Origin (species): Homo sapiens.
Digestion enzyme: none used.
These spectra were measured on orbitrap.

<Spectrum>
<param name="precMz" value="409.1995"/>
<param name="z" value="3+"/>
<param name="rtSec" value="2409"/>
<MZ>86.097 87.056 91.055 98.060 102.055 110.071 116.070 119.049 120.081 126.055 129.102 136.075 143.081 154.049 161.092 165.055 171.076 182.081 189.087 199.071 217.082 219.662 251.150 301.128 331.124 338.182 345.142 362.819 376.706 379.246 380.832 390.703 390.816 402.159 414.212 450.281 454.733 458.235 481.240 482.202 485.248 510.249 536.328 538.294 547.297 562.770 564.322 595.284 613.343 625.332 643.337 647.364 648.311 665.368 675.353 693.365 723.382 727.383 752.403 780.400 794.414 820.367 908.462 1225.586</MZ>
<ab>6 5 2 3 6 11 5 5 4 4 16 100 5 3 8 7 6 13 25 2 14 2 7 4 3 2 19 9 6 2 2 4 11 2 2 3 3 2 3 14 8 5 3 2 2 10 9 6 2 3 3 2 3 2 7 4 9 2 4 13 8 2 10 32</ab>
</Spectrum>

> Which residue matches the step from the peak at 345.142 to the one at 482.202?
Gap 137.060: histidine (H), residue mass 137.059.

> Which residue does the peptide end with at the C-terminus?
Tyrosine, written Y.

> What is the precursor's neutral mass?
Mass (neutral) 1224.577 Da, computed as (m/z − 1.00728) × 3.

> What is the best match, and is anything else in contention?
1. TSENAKLHYY (99%)

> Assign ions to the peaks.
86.097 imm. L/I; 87.056 imm. N; 102.055 imm. E; 110.071 imm. H; 136.075 imm. Y; 161.092 a2; 171.076 b2-H2O; 182.081 y1; 189.087 b2; 199.071 SE-H2O internal; 217.082 SE internal; 251.150 LH internal; 301.128 HY internal; 331.124 SEN internal; 345.142 y2; 379.246 KLH internal; 402.159 SENA internal; 414.212 LHY internal; 450.281 AKLH internal; 454.733 y7^2+; 482.202 y3; 510.249 y8-H2O^2+; 562.770 y9^2+; 595.284 y4; 723.382 y5; 794.414 y6; 908.462 y7; 1225.586 precursor